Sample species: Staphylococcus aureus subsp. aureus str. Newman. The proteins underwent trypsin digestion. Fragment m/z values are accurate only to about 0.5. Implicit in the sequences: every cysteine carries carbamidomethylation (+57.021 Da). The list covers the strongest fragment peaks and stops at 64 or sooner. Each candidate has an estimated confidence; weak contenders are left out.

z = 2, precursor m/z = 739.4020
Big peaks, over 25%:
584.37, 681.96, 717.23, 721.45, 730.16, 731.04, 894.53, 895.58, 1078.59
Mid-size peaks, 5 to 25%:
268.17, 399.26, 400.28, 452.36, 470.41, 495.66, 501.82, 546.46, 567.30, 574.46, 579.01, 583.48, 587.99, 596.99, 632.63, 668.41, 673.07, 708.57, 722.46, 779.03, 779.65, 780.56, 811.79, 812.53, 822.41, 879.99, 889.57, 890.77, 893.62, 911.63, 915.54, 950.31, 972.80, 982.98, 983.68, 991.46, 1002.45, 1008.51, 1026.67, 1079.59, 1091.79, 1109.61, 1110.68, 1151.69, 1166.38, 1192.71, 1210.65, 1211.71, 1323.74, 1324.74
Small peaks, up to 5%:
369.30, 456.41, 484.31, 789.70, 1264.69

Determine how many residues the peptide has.
The peptide is 13 residues long.

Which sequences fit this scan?
DAVR(+10.01)DVLDNTTLK(+8.01)
Certainty: 99%

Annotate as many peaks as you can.
* 369.30 = y3
* 456.41 = y8^2
* 470.41 = y4
* 567.30 = b5
* 584.37 = y5
* 587.99 = y10-18^2
* 596.99 = y10^2 or b11-18^2
* 673.07 = y12-18^2
* 681.96 = y12^2
* 730.16 = precursor-18^2
* 812.53 = y7
* 893.62 = y8-18
* 894.53 = b8
* 895.58 = b8 13C
* 911.63 = y8
* 991.46 = b9-17
* 1008.51 = b9
* 1026.67 = y9
* 1109.61 = b10
* 1110.68 = b10 13C
* 1192.71 = y10
* 1210.65 = b11
* 1211.71 = b11 13C
* 1323.74 = b12
* 1324.74 = b12 13C